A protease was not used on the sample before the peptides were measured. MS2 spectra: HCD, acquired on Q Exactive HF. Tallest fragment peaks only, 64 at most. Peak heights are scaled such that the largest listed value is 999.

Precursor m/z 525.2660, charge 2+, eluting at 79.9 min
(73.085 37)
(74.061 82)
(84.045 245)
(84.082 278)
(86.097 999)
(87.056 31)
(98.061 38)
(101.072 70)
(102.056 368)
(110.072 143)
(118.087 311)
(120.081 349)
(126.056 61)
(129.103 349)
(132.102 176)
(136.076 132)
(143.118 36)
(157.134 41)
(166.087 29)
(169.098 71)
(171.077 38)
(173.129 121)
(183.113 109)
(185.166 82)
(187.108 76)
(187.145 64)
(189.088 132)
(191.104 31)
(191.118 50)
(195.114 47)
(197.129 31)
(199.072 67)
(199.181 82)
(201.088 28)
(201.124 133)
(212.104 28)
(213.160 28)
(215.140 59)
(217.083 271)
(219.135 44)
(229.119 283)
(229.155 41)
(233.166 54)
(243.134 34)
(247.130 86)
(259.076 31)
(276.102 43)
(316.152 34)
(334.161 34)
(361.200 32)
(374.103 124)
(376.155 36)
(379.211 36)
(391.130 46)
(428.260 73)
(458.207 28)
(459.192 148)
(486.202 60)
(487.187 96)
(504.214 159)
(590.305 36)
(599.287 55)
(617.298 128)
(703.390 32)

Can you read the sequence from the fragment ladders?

For the precursor at m/z 525.2660 in charge state 2+, the neutral mass is 1048.517 Da.

y ions, from the C-terminus, starting at water plus a proton (19.018):
y1 118.087: +99.069 = V
y2 247.130: +129.043 = E
y3 334.161: +87.031 = S
Beyond the last y ion, up to the whole peptide (MH+): 715.36 = a stretch that the mass alone does not identify

b series, read from the N-terminus, beginning at a proton (1.007):
b2 276.102: +275.095 = a gap (could be M(+15.99) + Q, in either order)
b3 391.130: +115.028 = D
b4 504.214: +113.084 = L/I
b5 617.298: +113.084 = L/I

b 617.298 plus y 334.161 differs from the neutral mass plus two protons by 99.07 = V

Reading, N- to C-terminus: <gap 275.095>DLLVSEV (unresolved stretches are given as masses). L stands for leucine or isoleucine, which have the same mass.

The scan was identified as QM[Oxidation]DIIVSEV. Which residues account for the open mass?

- QM[Oxidation]: calculated 275.094, observed 275.095
Calculated mass 1048.511 Da; observed 1048.517 Da.

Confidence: 99%
Identified fragments: 84.045 immonium E-18; 86.097 immonium L/I; 101.072 a1; 102.056 immonium E; 118.087 y1; 212.104 b2-64; 229.119 y2-18; 247.130 y2; 259.076 b2-17; 276.102 b2; 316.152 y3-18; 334.161 y3; 374.103 b3-17; 376.155 int. M[Oxidation]DI; 391.130 b3; 486.202 b4-18; 487.187 b4-17; 504.214 b4; 599.287 b5-18; 617.298 b5